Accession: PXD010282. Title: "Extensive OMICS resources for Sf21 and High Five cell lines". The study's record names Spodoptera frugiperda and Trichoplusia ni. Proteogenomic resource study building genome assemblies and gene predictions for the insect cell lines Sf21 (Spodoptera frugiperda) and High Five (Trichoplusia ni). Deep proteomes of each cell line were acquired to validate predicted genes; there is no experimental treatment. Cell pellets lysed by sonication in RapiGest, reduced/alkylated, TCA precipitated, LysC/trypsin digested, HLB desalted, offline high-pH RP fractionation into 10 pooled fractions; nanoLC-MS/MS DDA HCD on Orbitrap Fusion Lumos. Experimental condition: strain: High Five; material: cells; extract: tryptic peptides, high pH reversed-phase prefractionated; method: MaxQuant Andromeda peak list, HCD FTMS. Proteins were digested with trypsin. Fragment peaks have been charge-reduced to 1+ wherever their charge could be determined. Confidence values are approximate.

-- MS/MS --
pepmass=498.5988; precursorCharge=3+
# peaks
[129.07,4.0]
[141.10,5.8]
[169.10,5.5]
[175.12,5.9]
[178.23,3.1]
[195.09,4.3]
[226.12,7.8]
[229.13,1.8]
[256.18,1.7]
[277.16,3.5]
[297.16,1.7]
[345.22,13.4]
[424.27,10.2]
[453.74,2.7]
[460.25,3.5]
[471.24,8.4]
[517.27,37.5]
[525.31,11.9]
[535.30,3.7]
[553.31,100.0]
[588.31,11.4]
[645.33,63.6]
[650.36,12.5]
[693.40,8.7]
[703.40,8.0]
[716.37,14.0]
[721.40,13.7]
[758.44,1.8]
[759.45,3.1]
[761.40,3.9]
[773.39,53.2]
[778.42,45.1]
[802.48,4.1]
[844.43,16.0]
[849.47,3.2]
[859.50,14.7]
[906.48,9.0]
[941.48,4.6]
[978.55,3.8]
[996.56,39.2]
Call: RVPAEPAGAGAGDVAR (firm)
Intensity explained: 86% | Cleavages seen: 12 of 15 | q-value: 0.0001 | Protein's organism: Trichoplusia ni | Precursor neutral mass: 1492.775 Da
Fragment assignments:
129.07,internal-AG
141.10,internal-PA-CO
169.10,internal-PA
175.12,y1
226.12,internal-PAG
229.13,y2-NH3
256.18,b2
277.16,b5++
297.16,internal-PAGA
345.22,y3
424.27,b4
453.74,b10++
460.25,y4
471.24,y11++
517.27,y5
525.31,a5
535.30,b5-H2O
553.31,b5
588.31,y6
645.33,y7
650.36,b6
693.40,a7
716.37,y8
721.40,b7
761.40,b8-NH3
773.39,y9
778.42,b8
844.43,y10
849.47,b9
906.48,b10
941.48,y11